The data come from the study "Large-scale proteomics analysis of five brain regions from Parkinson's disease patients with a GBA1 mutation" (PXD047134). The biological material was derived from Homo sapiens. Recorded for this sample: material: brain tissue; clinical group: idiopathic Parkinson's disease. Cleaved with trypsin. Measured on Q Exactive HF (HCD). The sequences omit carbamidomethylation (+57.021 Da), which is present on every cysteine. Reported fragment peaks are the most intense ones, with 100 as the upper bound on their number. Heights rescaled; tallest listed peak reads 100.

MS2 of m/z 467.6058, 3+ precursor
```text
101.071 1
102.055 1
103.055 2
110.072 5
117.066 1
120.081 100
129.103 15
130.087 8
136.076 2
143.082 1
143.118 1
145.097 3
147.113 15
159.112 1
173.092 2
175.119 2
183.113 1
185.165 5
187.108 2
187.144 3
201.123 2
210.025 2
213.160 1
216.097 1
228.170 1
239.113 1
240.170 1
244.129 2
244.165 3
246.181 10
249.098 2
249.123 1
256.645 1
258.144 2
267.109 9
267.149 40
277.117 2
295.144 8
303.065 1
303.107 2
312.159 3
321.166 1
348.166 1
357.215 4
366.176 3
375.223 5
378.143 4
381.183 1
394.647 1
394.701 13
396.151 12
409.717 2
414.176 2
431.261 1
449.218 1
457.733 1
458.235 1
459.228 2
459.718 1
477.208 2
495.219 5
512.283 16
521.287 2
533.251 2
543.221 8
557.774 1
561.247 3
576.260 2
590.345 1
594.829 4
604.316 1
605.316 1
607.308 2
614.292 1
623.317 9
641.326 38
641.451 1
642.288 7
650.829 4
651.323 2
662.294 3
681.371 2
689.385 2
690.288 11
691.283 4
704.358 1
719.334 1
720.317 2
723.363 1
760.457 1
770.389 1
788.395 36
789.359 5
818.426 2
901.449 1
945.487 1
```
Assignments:
147.113  y1
244.165  y2
681.371  y6
818.426  y7
409.717  y7(2+)
594.829  y11(2+)
213.160  b2
357.215  b4
129.103  y1-H2O
130.087  y1-NH3
185.165  a2
101.071  Q immonium
110.072  H immonium
Peptide candidates: {"IVSGIIHHTQAPK": "90%"}
PTMs: none
Chemical formula: C63H105N19O17
Calculated mass: 1399.7936 Da
Precursor mass error: +1.4 ppm
Explained intensity: 13%
Bonds covered: 6 of 12
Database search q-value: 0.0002
Neutral mass: 1399.796 Da
Residues the ladder does not order: I1-V2, S3-G4, H8-A11
Probably mixed in: FFEHEVK, 2+, precursor 468.24. Ions: y2 246.181, b2 295.144, y3 375.223, y4 512.283, b4 561.247, y5 641.326, b5 690.288, y6 788.395, b6 789.359